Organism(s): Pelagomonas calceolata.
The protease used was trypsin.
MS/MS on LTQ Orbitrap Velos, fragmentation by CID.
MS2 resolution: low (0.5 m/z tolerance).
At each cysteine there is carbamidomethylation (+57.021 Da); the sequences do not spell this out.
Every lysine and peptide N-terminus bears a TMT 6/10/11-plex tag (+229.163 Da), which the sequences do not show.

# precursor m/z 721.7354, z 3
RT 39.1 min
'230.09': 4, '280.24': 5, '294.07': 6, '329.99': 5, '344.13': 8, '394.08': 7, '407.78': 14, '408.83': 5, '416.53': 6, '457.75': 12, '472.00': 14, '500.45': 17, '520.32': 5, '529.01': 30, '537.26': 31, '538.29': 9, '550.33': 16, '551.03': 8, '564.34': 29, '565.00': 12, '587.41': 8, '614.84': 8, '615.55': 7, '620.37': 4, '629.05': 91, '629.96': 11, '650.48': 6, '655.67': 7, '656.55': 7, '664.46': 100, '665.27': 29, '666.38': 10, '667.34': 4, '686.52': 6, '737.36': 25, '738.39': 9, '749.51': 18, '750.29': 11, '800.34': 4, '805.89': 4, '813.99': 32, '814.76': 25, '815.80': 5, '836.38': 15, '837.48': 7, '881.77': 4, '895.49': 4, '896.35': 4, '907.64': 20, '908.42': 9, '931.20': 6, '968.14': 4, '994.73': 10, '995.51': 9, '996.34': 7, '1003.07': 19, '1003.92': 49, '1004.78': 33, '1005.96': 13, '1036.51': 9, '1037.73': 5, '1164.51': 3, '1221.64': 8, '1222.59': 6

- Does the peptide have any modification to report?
  No reportable modification.

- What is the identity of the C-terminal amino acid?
  Arginine, i.e. R.

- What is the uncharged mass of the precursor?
  Applying (m/z − 1.00728) × 3 yields 2162.184 Da.

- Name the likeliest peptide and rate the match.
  {"KVQQGGAEAVAEYAQR": "very high, 99%"}

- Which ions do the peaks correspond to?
  344.13: b2^2
407.78: b3^2
472.00: b4^2
500.45: b5^2
520.32: y4-NH3
529.01: b6^2
537.26: y4
538.29: y4+i
564.34: b7^2
587.41: b1
629.05: b8^2
664.46: b9^2
686.52: b2
737.36: y6
738.39: y6+i
749.51: b11^2
813.99: b12^2
836.38: y7
837.48: y7+i
895.49: b13^2
907.64: y8
931.20: b14^2
1036.51: y9
1164.51: y11
1221.64: y12
1222.59: y12+i

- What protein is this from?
  Histidinol dehydrogenase (PECAL_1P14150, A0A8J2S6Y6), residues 33 to 48.

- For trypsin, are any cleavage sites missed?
  1 skipped, after K1.

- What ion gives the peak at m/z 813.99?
  mz=813.99; ion=b12^2; description=the first 12 residues (KVQQGGAEAVAE), charge 2+